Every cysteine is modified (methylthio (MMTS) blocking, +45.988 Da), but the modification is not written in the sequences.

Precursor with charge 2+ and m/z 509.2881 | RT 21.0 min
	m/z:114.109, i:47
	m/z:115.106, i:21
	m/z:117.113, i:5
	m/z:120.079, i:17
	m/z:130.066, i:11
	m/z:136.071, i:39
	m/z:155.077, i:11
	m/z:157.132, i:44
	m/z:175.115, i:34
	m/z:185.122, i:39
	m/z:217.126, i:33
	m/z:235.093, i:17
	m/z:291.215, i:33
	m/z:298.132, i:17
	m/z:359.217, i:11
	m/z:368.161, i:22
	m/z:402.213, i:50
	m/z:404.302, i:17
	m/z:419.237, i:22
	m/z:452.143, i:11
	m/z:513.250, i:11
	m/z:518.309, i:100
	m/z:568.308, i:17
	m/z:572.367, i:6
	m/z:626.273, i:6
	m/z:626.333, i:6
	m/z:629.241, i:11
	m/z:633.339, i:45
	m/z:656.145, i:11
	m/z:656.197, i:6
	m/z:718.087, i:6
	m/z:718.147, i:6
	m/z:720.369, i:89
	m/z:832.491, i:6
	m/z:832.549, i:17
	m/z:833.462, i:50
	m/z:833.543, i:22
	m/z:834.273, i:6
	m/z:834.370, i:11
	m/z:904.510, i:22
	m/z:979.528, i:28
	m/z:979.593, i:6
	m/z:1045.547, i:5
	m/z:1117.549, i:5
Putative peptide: LALSDVPFR [near certain, 99%]
Elemental formula: C47H76N12O13
Calculated monoisotopic mass: 1016.5655 Da
Cleavages seen: 7 of 8
Neutral mass: 1016.562 Da
Peak assignments:
175.115	y1
419.237	y3
518.309	y4
633.339	y5
720.369	y6
833.462	y7
904.510	y8
185.122	b2
402.213	y3-NH3
157.132	a2
120.079	F immonium

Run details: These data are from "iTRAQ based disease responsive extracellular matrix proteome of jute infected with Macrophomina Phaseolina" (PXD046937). Species: Corchorus olitorius. Experimental condition: run type: fraction series; material: seedling extracellular matrix; extract: CaCl2-extracted cell wall proteins; itraq mix: uninfected control (114), Macrophomina phaseolina infected 24 h (115), 48 h (116), 96 h (117); fraction: SCX fraction 8. Enzyme: trypsin. Data were collected on TripleTOF 6600.